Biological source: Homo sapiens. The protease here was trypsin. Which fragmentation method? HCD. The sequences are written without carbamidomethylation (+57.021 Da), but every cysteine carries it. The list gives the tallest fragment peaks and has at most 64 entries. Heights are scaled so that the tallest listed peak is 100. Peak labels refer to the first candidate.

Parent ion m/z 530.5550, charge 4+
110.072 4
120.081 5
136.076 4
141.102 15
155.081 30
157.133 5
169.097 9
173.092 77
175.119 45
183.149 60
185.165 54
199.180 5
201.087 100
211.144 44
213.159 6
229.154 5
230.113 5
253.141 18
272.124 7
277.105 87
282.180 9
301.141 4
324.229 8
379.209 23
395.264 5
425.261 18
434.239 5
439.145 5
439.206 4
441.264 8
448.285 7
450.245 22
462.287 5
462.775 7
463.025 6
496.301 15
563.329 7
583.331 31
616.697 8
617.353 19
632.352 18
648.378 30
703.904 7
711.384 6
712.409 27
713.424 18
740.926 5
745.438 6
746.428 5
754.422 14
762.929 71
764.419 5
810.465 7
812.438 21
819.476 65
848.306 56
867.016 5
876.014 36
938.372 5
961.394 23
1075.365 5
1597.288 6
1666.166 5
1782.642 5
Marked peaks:
- 175.119: y1 +R
- 425.261: y3 +LH
- 496.301: y4 +A
- 583.331: y5 +S
- 711.384: y6 +Q
- 812.438: y7 +T
- 648.378: y11++
- 712.409: y12++ +Q
- 762.929: y13++ +T
- 819.476: y14++ +L
- 876.014: y15++ +L
- 616.697: y16+++ +P
- 462.775: y16++++
- 201.087: b2 +AE
- 272.124: b3 +A
- 703.904: y12-NH3++
- 754.422: y13-NH3++
- 810.465: y14-H2O++
- 867.016: y15-H2O++
- 173.092: a2
- 141.102: AP-CO internal
- 169.097: AP internal
- 183.149: PL-CO internal
- 211.144: PL internal
- 230.113: TQ internal
- 282.180: APL internal
- 324.229: PLL internal
- 395.264: APLL internal
- 110.072: immonium H
- 463.025: y16++++ isotope
Hits:
#1 AEAPLLTQTRLITQSALHR, 99%
Modified residues: none; Calculated mass: 2118.1909 Da; Precursor error: -0.0 ppm; Bonds covered: 13 of 18; Protein match: Sodium channel modifier 1 (SCNM1, Q9BWG6); Protein positions: 102-120